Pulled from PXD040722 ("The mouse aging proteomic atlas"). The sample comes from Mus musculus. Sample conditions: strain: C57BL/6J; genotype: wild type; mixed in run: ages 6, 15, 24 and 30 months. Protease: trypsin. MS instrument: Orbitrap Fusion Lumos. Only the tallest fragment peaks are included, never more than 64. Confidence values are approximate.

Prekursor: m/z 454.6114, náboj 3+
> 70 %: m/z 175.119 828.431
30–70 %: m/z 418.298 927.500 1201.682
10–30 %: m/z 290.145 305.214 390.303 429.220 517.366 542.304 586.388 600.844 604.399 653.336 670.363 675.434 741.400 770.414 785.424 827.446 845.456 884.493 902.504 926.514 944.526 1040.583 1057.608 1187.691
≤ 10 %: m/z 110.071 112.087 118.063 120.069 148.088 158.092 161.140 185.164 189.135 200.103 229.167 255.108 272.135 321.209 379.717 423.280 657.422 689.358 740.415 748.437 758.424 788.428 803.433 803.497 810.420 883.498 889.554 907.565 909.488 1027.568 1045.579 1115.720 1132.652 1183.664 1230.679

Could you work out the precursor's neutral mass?
Neutral mass: 1360.812 Da; formula: (m/z − 1.00728) × 3.

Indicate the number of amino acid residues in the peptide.
It contains 9 residues.

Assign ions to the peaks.
y1 at 175.119 | y2 at 290.145 | y6 at 758.424 | y6(2+) at 379.717 | y7 at 845.456 | y8 at 944.526 | b1 at 418.298 | b2 at 517.366 | b3 at 604.399 | b4 at 675.434 | b5 at 803.497 | y1-17 at 158.092 | y2-18 at 272.135 | y3-17 at 429.220 | y4-17 at 542.304 | y5-17 at 670.363 | y6-18 at 740.415 | y6-17 at 741.400 | y7-18 at 827.446 | y7-17 at 828.431 | y8-18 at 926.514 | y8-17 at 927.500 | b3-18 at 586.388 | b4-18 at 657.422 | a1 at 390.303 | int. AQ at 200.103 | R-17 immonium at 112.087 | whole tag at 305.214

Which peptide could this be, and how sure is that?
1. [+304.2071]-LVSAQIRDR (prob. 99%)